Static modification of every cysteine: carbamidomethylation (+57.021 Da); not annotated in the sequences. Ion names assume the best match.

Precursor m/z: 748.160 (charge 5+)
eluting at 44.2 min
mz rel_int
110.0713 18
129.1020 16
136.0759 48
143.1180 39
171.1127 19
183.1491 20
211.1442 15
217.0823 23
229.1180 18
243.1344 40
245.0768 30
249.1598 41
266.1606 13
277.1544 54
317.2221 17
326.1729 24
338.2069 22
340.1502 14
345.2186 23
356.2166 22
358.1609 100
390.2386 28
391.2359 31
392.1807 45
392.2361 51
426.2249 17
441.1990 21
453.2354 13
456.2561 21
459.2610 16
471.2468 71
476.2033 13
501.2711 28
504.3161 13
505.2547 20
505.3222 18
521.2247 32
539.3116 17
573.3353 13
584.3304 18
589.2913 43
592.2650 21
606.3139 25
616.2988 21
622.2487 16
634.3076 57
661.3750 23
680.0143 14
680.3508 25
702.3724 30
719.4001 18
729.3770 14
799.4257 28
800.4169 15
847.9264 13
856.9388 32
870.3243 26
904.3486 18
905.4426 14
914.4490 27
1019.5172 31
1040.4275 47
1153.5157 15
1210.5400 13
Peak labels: Imm-Y = 136.0759, b10 = 1040.4275, a2 = 143.1180, y15^2 = 856.9388, y18^2 = 1019.5172, y14^2 = 799.4257, y16^2 = 914.4490, y18^3+i = 680.3508, PLD internal = 326.1729, y5 = 661.3750, PLDD internal = 441.1990, y7^2 = 456.2561, y8-17^2 = 505.2547, b2 = 171.1127, Imm-H = 110.0713, y1-18 = 129.1020, b11 = 1153.5157, y18^3 = 680.0143, y16-18^2 = 905.4426, y15-18^2 = 847.9264, b12 = 1210.5400, y2-18 = 266.1606
Potential peptides:
  AVTDTHENGDLGTASETPLDDGASKLDDLHTLYHK	good, 90%
Molecular formula: C158H246N44O61; Theoretical neutral mass: 3735.7500 Da; Matched intensity: 31%; Protein: Golgi-associated PDZ and coiled-coil motif-containing protein (GOPC, Q9HD26); Protein positions: 425-459; Precursor neutral mass: 3735.764 Da

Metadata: The sample derives from Homo sapiens. The digestion used trypsin. Fragmentation method: HCD.